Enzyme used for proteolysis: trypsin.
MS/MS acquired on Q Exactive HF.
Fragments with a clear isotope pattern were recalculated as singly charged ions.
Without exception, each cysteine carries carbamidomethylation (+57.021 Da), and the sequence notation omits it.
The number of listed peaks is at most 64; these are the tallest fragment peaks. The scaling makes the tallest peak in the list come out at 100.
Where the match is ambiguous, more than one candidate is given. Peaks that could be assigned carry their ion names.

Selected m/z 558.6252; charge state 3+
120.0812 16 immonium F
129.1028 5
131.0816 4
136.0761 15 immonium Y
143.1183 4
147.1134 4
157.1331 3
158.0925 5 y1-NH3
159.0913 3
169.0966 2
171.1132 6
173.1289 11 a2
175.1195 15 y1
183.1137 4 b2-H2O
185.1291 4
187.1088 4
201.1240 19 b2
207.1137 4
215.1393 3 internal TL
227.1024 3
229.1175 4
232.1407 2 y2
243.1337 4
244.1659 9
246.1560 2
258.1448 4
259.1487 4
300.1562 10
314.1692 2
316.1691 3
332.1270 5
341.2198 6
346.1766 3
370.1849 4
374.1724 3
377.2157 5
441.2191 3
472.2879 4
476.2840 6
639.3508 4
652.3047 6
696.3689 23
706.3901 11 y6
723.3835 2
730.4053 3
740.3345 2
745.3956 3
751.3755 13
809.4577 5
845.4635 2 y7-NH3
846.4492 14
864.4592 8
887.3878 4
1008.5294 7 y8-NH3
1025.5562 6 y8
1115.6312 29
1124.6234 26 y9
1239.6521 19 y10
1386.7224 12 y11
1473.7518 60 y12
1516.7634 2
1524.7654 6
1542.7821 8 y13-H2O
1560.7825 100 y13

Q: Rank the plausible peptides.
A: ISSFDVYRPTLYGR (99%)

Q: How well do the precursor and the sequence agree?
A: Expected m/z 558.6264; deviation -2.1 ppm.

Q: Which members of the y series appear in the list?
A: y1, y2, y6, y8, y9, y10, y11, y12 and y13.

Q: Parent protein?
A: Murein DD-endopeptidase MepH (mepH, A0ABY3Z6I6), residues 293 to 306.